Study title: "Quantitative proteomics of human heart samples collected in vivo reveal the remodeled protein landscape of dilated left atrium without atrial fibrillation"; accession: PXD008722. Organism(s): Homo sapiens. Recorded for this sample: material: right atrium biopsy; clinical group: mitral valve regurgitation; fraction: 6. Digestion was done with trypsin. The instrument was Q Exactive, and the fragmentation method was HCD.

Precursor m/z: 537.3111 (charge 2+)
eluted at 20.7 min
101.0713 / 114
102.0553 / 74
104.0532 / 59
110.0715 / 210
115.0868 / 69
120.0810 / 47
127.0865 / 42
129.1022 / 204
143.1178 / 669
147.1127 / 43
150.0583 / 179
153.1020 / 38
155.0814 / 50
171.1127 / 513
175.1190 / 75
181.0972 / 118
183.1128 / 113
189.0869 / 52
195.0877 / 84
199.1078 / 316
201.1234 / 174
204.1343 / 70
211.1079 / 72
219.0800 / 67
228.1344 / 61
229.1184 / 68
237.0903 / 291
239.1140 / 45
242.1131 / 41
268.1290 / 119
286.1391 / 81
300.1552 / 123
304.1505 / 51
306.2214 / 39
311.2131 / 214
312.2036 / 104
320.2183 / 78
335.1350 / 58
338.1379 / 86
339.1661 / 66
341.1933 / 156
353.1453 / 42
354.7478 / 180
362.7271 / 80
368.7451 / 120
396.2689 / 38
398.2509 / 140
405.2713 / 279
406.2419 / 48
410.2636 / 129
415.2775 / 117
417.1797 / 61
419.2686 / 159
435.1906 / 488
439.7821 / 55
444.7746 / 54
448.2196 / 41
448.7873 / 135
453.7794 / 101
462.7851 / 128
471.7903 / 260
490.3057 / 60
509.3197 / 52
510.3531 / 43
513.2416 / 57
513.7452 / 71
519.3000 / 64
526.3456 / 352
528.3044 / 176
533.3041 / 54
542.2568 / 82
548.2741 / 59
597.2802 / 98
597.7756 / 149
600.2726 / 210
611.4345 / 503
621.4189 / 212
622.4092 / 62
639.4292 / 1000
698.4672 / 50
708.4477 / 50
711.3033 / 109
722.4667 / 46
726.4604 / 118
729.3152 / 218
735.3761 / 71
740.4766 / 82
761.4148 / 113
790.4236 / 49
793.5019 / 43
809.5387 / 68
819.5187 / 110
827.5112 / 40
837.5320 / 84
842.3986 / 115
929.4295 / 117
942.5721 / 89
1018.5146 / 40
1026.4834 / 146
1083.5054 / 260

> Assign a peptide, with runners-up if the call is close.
{"RLQKLPTSM": "99%"}

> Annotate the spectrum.
Imm-Q 101.0713, Imm-M 104.0532, y1+ 150.0583, y2-H2O+ 219.0800, y2+ 237.0903, internal PTS-H2O 268.1290, internal PTS 286.1391, b5-H2O++ 311.2131, b5++ 320.2183, y3+ 338.1379, b6++ 368.7451, b3+ 398.2509, b7-H2O++ 410.2636, y4-H2O+ 417.1797, b7++ 419.2686, y4+ 435.1906, b8-H2O++ 453.7794, b8++ 462.7851, b4-NH3+ 509.3197, b4+ 526.3456, prec-H2O++ 528.3044, y5+ 548.2741, a5+ 611.4345, b5-H2O+ 621.4189, b5-NH3+ 622.4092, b5+ 639.4292, a7+ 809.5387, b7-H2O+ 819.5187, b7+ 837.5320
Likely co-fragmented peptide: AVEVQGPSLESGDHGK, 3+, precursor 537.27. Ions: y1+ 147.1127, b2+ 171.1127, y2+ 204.1343, b3+ 300.1552, y3+ 341.1933, y5+ 513.2416, y6+ 600.2726, y7+ 729.3152, y8+ 842.3986, y9+ 929.4295, y10+ 1026.4834, y11+ 1083.5054